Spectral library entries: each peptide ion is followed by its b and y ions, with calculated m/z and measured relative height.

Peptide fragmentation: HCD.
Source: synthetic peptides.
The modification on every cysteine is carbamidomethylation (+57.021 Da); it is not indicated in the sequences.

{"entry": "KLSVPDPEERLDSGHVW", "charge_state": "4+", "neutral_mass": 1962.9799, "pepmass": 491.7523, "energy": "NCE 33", "peak_list": [[205.10,2590,"y1"],[242.19,809,"b2"],[263.17,244,"b5(2+)"],[304.17,1798,"y2"],[329.22,577,"b3"],[428.29,9999,"b4"],[433.73,191,"b8(2+)"],[441.22,187,"y3"],[442.21,3117,"y11(3+)"],[485.25,118,"y8(2+)"],[498.25,990,"y4"],[512.91,194,"y13(3+)"],[525.34,117,"b5"],[549.77,891,"y9(2+)"],[585.28,257,"y5"],[614.29,778,"y10(2+)"],[640.37,1562,"b6"],[662.82,3405,"y11(2+)"],[690.36,56,"b12(2+)"],[700.30,39,"y6"],[720.33,271,"y12(2+)"],[768.86,87,"y13(2+)"]]}

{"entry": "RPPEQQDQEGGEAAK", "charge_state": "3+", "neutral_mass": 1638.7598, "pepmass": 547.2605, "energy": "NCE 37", "peak_list": [[147.11,4130,"y1"],[218.15,4323,"y2"],[254.16,9477,"b2"],[289.19,3403,"y3"],[304.66,2198,"b5(2+)"],[368.69,1423,"b6(2+)"],[475.25,1753,"y5"],[480.26,7201,"b4"],[532.27,9999,"y6"],[608.32,7265,"b5"],[661.32,6830,"y7"],[736.37,1633,"b6"],[789.37,1695,"y8"],[851.40,5781,"b7"],[904.40,2281,"y9"]]}

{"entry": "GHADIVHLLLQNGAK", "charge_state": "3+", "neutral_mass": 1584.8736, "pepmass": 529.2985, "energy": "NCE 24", "peak_list": [[147.11,692,"y1"],[195.09,5366,"b2"],[218.15,216,"y2"],[266.12,950,"b3"],[275.17,1485,"y3"],[297.16,37,"b6(2+)"],[365.69,9999,"b7(2+)"],[381.15,613,"b4"],[389.21,104,"y4"],[422.23,6982,"b8(2+)"],[428.77,76,"y8(2+)"],[478.77,3757,"b9(2+)"],[494.24,861,"b5"],[497.30,735,"y9(2+)"],[517.27,331,"y5"],[535.31,1396,"b10(2+)"],[546.83,141,"y10(2+)"],[593.30,2793,"b6"],[599.34,1088,"b11(2+)"],[603.37,249,"y11(2+)"],[630.36,915,"y6"],[656.36,58,"b12(2+)"],[660.89,652,"y12(2+)"],[684.87,245,"b13(2+)"],[696.40,2988,"y13(2+)"],[720.39,118,"b14(2+)"],[730.36,1078,"b7"],[743.44,1433,"y7"],[843.45,198,"b8"],[856.53,928,"y8"],[956.53,255,"b9"],[993.58,149,"y9"],[1069.62,101,"b10"]]}

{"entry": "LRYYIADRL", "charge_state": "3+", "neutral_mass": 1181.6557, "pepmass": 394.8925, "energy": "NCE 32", "peak_list": [[132.10,308,"y1"],[217.13,76,"b3(2+)"],[237.64,70,"y4(2+)"],[270.19,2253,"b2"],[288.20,2135,"y2"],[403.23,1889,"y3"],[433.26,2457,"b3"],[457.24,184,"y7(2+)"],[474.27,9999,"y4"],[535.29,199,"y8(2+)"],[587.35,1615,"y5"],[596.32,5385,"b4"],[709.40,338,"b5"],[750.41,49,"y6"]]}

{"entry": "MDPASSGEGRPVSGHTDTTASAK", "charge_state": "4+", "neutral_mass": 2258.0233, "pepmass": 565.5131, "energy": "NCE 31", "peak_list": [[147.11,2805,"y1"],[218.15,821,"y2"],[247.07,5068,"b2"],[305.18,522,"y3"],[466.23,651,"y9(2+)"],[494.74,684,"y10(2+)"],[495.59,1842,"y15(3+)"],[538.25,691,"y11(2+)"],[557.61,605,"y17(3+)"],[578.31,1716,"y6"],[586.62,2159,"y18(3+)"],[615.63,8173,"y19(3+)"],[639.31,5546,"y20(3+)"],[671.66,9999,"y21(3+)"],[693.34,1212,"y7"],[710.00,711,"y22(3+)"],[742.88,832,"y15(2+)"],[794.39,2414,"y8"],[835.91,2353,"y17(2+)"],[879.42,2915,"y18(2+)"],[922.94,7333,"y19(2+)"],[931.45,657,"y9"],[958.46,3027,"y20(2+)"]]}

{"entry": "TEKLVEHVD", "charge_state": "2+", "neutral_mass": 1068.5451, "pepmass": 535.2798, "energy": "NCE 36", "peak_list": [[134.04,392,"y1"],[231.10,5727,"b2"],[233.11,3867,"y2"],[350.70,238,"b6(2+)"],[359.19,1466,"b3"],[370.17,9999,"y3"],[419.23,7558,"b7(2+)"],[420.23,3659,"y7(2+)"],[468.76,467,"b8(2+)"],[472.28,4318,"b4"],[484.76,454,"y8(2+)"],[499.21,4731,"y4"],[571.34,1518,"b5"],[598.28,6430,"y5"],[700.39,4443,"b6"],[711.37,7446,"y6"],[837.45,4563,"b7"],[839.46,6049,"y7"],[968.50,364,"y8"]]}